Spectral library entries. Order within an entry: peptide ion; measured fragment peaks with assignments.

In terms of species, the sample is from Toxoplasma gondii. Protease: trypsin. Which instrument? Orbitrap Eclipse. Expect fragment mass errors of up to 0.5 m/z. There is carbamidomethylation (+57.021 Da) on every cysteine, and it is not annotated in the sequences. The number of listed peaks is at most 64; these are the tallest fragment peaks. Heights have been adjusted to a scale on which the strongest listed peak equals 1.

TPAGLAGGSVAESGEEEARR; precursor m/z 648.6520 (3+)
m/z=129.1, I=0.04
m/z=141.1, I=0.04
m/z=169.1, I=0.04
m/z=171.2, I=0.11 <a2>
m/z=175.1, I=0.06 <y1>
m/z=199.1, I=0.13 <b2>
m/z=201.3, I=0.03
m/z=226.1, I=0.07
m/z=235.1, I=0.08
m/z=252.1, I=0.04 <b3-H2O>
m/z=270.1, I=0.07 <b3>
m/z=309.2, I=0.03 <b4-H2O>
m/z=311.2, I=0.05
m/z=327.2, I=0.08 <b4>
m/z=339.2, I=0.03
m/z=348.2, I=0.10
m/z=403.8, I=0.03
m/z=410.3, I=0.03
m/z=412.2, I=0.05
m/z=422.2, I=0.04 <b5-H2O>
m/z=440.3, I=0.05 <b5>
m/z=467.3, I=0.03
m/z=493.1, I=0.04
m/z=494.1, I=0.03
m/z=510.3, I=0.05
m/z=511.3, I=0.03
m/z=529.0, I=0.04
m/z=550.3, I=0.03
m/z=567.3, I=0.03 <y10++>
m/z=603.7, I=0.03
m/z=615.3, I=0.27 <y19+++>
m/z=616.2, I=0.05
m/z=617.3, I=0.06
m/z=618.8, I=0.03
m/z=628.4, I=0.03
m/z=630.4, I=0.05
m/z=631.4, I=0.03
m/z=639.6, I=0.07
m/z=642.8, I=0.09
m/z=643.4, I=0.03
m/z=660.5, I=0.04
m/z=667.3, I=0.03
m/z=677.3, I=0.04
m/z=689.0, I=0.06 <y13++>
m/z=709.4, I=0.03
m/z=717.6, I=0.60 <y14++>
m/z=718.5, I=0.10
m/z=744.3, I=0.05
m/z=753.1, I=1.00 <y15++>
m/z=754.0, I=0.18
m/z=787.9, I=0.03
m/z=809.6, I=0.20 <y16++>
m/z=810.5, I=0.06
m/z=829.2, I=0.04
m/z=835.5, I=0.23
m/z=836.4, I=0.11
m/z=838.2, I=0.80 <y17++>
m/z=839.0, I=0.16
m/z=873.7, I=0.77 <y18++>
m/z=874.5, I=0.16
m/z=916.5, I=0.03
m/z=921.8, I=0.05 <y19++>
m/z=922.8, I=0.06
m/z=1116.5, I=0.04
Estimated probability: 99%